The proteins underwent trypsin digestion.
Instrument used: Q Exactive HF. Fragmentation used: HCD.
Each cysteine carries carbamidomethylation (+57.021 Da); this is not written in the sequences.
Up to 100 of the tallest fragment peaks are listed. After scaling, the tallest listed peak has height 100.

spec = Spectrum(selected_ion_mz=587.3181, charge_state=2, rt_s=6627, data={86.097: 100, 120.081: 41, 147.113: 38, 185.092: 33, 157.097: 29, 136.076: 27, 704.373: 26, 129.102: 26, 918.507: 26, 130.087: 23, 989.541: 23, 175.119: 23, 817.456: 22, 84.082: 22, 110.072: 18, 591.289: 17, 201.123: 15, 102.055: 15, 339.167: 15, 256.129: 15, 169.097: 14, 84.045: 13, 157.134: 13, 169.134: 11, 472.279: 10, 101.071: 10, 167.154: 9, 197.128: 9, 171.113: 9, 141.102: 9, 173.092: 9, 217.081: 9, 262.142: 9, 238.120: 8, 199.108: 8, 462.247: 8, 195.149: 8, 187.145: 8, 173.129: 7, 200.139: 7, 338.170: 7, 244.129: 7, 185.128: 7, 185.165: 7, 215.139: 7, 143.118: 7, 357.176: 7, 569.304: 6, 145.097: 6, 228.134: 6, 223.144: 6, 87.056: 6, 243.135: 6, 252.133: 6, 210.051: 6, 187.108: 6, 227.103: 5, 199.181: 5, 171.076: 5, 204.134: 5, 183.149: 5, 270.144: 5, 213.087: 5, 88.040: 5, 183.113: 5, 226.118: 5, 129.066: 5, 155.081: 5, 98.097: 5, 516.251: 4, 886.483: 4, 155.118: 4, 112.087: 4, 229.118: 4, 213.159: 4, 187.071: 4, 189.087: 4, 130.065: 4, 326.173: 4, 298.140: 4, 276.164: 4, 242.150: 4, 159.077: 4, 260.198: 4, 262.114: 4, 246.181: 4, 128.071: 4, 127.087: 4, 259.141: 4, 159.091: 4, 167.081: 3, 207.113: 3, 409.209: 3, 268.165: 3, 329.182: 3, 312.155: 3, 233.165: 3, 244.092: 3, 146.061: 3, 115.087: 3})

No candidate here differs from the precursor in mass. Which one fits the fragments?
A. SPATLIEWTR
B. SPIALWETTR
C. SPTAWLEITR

The answer is SPATLIEWTR, option A. Matched b and y ions per candidate: 11 for A, 4 for B and 6 for C.

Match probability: 99%
What each peak is: imm(E-H2O) 84.045 | imm(L/I) 86.097 | imm(E) 102.055 | imm(R-NH3) 112.087 | a2 157.097 | imm(W) 159.091 | b2-H2O 167.081 | y1 175.119 | b2 185.092 | a3 228.134 | b3-H2O 238.120 | int. PAT-H2O 252.133 | b3 256.129 | y2-NH3 259.141 | int. PAT 270.144 | y2 276.164 | a4 329.182 | b4-H2O 339.167 | b4 357.176 | y3 462.247 | y4 591.289 | y5 704.373 | y6 817.456 | y7 918.507 | y8 989.541